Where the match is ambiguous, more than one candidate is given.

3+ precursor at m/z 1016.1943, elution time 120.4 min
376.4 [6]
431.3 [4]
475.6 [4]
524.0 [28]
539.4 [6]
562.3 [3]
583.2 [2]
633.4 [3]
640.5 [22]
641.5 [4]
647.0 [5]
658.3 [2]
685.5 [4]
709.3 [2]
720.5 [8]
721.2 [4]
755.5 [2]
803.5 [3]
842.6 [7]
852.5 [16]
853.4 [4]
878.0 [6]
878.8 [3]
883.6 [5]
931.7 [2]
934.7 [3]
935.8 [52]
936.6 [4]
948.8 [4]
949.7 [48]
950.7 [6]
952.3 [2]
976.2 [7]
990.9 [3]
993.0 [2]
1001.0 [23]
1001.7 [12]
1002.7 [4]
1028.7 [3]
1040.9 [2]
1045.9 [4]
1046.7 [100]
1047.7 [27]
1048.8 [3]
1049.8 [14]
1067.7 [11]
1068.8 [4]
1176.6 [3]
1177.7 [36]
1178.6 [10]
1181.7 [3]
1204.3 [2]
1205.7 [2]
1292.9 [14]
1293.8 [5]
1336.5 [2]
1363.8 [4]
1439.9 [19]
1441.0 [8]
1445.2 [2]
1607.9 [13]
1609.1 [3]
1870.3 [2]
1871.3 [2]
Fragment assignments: y(1) = 376.4 | y(2) = 539.4 | y(3) = 640.5 | y(4) = 755.5 | y(5) = 852.5 | y(6) = 949.7 | y(6)^2 = 475.6 | y(7) = 1046.7 | y(7)^2 = 524.0 | y(8) = 1177.7 | y(10) = 1363.8 | y(12) = 1607.9 | y(15)^2 = 990.9 | y(19)^2 = 1181.7 | b(4) = 685.5 | b(6) = 883.6 | b(8) = 1067.7 | b(11) = 1439.9 | b(11)^2 = 720.5 | b(13)^2 = 842.6 | b(15)^2 = 935.8 | b(16)^2 = 1001.0 | b(17)^2 = 1049.8 | y(7)-18 = 1028.7 | b(10) or y(9) = 1292.9 | y(3) iso1 = 641.5 | y(5) iso1 = 853.4 | y(6) iso1 = 950.7 | y(7) iso1 = 1047.7 | b(8) iso1 = 1068.8 | y(8) iso1 = 1178.6 | b(11) iso1 = 1441.0 | y(12) iso1 = 1609.1
Top hit: (tmt)-VRAEPTPSPQFPFADMPPPDTYK(tmt) (99%)
PTMs: a TMT 6/10/11-plex tag on the N-terminus and a TMT 6/10/11-plex tag on K23 | Calculated monoisotopic mass: 3045.5676 Da | Share of listed intensity explained: 83% | Backbone bonds with an ion: 13 of 22 | Residues the ladder does not order: V1-E4, P5-T6, P7-S8, P9-F11, P12-F13, A14-D15

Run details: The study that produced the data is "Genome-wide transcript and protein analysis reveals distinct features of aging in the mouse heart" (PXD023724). Organism: Mus musculus. The sample was digested using trypsin. Setup: Orbitrap Fusion, CID. MS2 resolution: low (0.5 m/z tolerance).